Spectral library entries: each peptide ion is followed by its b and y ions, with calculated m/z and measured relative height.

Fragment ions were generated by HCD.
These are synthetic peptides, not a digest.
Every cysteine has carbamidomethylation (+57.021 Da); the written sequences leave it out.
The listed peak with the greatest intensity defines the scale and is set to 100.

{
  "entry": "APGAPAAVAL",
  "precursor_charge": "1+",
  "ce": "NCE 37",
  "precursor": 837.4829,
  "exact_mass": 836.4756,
  "moz": [132.102, 169.097, 203.139, 226.119, 297.156, 302.207, 394.208, 465.246, 536.283, 541.334, 635.351],
  "y": [1, 65, 9, 100, 48, 2, 32, 47, 18, 9, 8],
  "ann": ["y(1)", "b(2)", "y(2)", "b(3)", "b(4)", "y(3)", "b(5)", "b(6)", "b(7)", "y(6)", "b(8)"]
}

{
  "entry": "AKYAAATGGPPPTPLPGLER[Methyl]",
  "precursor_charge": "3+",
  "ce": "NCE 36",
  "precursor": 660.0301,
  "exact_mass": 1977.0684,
  "moz": [189.135, 200.139, 293.171, 318.177, 363.203, 396.206, 398.240, 431.261, 434.240, 444.732, 488.283, 493.259, 505.277, 545.816, 576.314, 585.336, 594.343, 677.362, 698.420, 734.383, 774.414, 791.405, 795.472, 888.457, 896.520, 985.510, 993.573, 1090.625, 1183.611],
  "y": [13, 10, 23, 2, 8, 2, 3, 1, 8, 3, 10, 3, 7, 17, 6, 100, 6, 3, 6, 2, 3, 31, 82, 5, 12, 2, 42, 21, 4],
  "ann": ["y(1)", "b(2)", "y(5)++", "y(2)", "b(3)", "b(9)++", "y(7)++", "y(3)", "b(4)", "b(10)++", "y(4)", "b(11)++", "b(5)", "y(10)++", "b(6)", "y(5)", "y(11)++", "b(7)", "y(6)", "b(8)", "b(17)++", "b(9)", "y(7)", "b(10)", "y(8)", "b(11)", "y(9)", "y(10)", "b(13)"]
}

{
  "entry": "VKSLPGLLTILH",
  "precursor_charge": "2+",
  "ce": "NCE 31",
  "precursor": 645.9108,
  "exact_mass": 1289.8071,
  "moz": [156.077, 228.171, 269.161, 315.203, 382.245, 428.287, 432.271, 483.293, 488.813, 596.377, 695.445, 709.461, 766.482, 808.529, 863.535, 909.577, 976.619, 1022.661, 1063.651, 1135.745],
  "y": [58, 34, 15, 17, 6, 17, 8, 10, 1, 29, 2, 7, 7, 2, 100, 3, 9, 4, 39, 6],
  "ann": ["y(1)", "b(2)", "y(2)", "b(3)", "y(3)", "b(4)", "y(8)++", "y(4)", "y(9)++", "y(5)", "b(7)", "y(6)", "y(7)", "b(8)", "y(8)", "b(9)", "y(9)", "b(10)", "y(10)", "b(11)"]
}